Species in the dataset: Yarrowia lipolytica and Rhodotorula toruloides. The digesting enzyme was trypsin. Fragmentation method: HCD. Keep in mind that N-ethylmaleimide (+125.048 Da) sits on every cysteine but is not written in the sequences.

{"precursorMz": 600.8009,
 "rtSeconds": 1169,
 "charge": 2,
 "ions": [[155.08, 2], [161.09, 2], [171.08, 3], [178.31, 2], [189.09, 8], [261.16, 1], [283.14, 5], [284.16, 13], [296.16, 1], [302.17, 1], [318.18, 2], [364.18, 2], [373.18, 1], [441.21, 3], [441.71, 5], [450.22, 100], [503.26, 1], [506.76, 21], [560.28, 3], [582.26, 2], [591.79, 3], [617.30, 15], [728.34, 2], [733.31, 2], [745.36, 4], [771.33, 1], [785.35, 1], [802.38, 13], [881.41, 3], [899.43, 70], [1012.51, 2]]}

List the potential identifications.
TSLPGQGGGQGGGK
P(correct): 99%

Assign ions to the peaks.
| m/z | ion |
|---|---|
| 450.22 | y11++ |
| 899.43 | y11+ |
| 506.76 | y12++ |
| 617.30 | y8+ |
| 284.16 | b3-H2O+ |
| 802.38 | y10+ |
| 189.09 | b2+ |
| 441.71 | y11-NH3++ |
| 283.14 | internal PGQ |
| 745.36 | y9+ |
| 560.28 | y7+ |
| 171.08 | b2-H2O+ |
| 591.79 | precursor-H2O++ |
| 161.09 | a2+ |
| 1012.51 | y12+ |
| 318.18 | y4+ |
| 155.08 | internal PG |
| 302.17 | b3+ |
| 503.26 | y6+ |
| 785.35 | y10-NH3+ |
| 261.16 | y3+ |
| 373.18 | y9++ |

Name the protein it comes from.
Ubiquitin carboxyl-terminal hydrolase (AAT19DRAFT_16171, A0A2T0A5X8, Rhodotorula toruloides), residues 610 to 623 (other genes whose proteins hold it: 1).